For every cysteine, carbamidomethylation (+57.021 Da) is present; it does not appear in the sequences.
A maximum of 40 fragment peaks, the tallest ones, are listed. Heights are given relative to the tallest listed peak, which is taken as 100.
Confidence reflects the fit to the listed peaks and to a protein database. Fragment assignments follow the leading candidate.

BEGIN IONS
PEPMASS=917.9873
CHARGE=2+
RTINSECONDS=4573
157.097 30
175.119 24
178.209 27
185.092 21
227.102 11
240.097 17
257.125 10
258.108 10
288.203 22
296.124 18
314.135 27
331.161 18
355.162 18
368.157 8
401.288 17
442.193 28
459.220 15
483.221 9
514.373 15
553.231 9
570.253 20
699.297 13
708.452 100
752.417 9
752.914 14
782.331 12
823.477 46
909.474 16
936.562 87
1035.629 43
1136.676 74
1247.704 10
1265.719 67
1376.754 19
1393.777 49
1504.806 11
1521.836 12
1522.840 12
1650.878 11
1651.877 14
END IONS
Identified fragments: 157.097 a2 | 175.119 y1 | 185.092 b2 | 227.102 PE internal | 240.097 EQ-H2O internal | 257.125 QQ internal | 258.108 EQ internal | 288.203 y2 | 296.124 b3-H2O | 314.135 b3 | 355.162 PEQ internal | 401.288 y3 | 442.193 b4 | 483.221 PEQQ internal | 514.373 y4 | 570.253 b5 | 699.297 b6 | 708.452 y6 | 752.417 y13-H2O^2 | 752.914 y13-NH3^2 | 782.331 b7-H2O | 823.477 y7 | 909.474 precursor-NH3^2 | 936.562 y8 | 1035.629 y9 | 1136.676 y10 | 1247.704 y11-H2O | 1265.719 y11 | 1376.754 y12-NH3 | 1393.777 y12 | 1504.806 y13-NH3 | 1521.836 y13 | 1522.840 y13 iso1 | 1650.878 y14 | 1651.877 y14 iso1
Ranked matches:
  SPEQQETVLDGHLIIR | 0.99
Elemental formula: C79H131N23O27
Intensity explained: 92%
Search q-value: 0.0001
Precursor neutral mass: 1833.960 Da
Order not fixed by the main ion series: S1-P2, G11-H12

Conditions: The specimen is from Macaca mulatta. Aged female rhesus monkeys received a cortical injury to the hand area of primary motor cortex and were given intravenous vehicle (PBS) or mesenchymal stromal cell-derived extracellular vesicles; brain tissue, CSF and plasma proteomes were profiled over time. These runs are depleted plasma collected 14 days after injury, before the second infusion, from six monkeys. Sample details: material: depleted plasma; health: cortical injury of primary motor cortex; time: 14 days after injury (before second infusion). Proteins were proteolysed with trypsin. Instrument: Orbitrap Fusion Lumos, HCD.